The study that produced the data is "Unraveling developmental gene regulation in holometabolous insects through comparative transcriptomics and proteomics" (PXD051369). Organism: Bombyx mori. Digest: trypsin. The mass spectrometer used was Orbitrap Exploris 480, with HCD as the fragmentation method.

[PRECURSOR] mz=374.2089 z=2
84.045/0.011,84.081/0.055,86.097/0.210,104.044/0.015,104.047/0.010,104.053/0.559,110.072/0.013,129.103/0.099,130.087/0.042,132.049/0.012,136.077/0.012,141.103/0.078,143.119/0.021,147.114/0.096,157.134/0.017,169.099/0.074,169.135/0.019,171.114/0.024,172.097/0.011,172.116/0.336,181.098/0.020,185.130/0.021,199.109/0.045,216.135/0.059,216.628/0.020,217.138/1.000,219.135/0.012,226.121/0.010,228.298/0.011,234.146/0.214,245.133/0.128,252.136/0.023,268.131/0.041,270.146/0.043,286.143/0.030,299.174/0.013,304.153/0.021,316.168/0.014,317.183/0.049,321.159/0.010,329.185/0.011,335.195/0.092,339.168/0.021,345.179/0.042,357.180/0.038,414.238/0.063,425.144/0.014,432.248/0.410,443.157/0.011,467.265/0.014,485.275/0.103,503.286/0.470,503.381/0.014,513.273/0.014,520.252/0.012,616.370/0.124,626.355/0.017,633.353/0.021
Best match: MIAPTSK
Estimated confidence: 99%
Theoretical neutral mass: 746.3997 Da | Explained intensity: 85% | Backbone bonds with an ion: 6 of 6 | Source protein: Egg-specific protein (693022, Q17219) | Measured neutral mass: 746.403 Da | Order not shown by the fragments: none
Interpreted peaks:
mz,ion
217.138,a2
104.053,imm. M
503.286,y5
432.248,y4
234.146,y2
86.097,imm. L/I
245.133,b2
616.370,y6
485.275,y5-H2O
129.103,y1-H2O
147.114,y1
335.195,y3
141.103,internal AP-CO
169.099,internal AP
414.238,y4-H2O
216.135,y2-H2O
84.081,imm. K-NH3
317.183,y3-H2O
199.109,internal PT
270.146,internal APT
130.087,y1-NH3
268.131,internal PTS-H2O
357.180,internal APTS
286.143,internal PTS
171.114,internal PT-CO
252.136,internal APT-H2O
185.130,internal IA
216.628,y4^2
181.098,internal PT-H2O
157.134,internal IA-CO
316.168,b3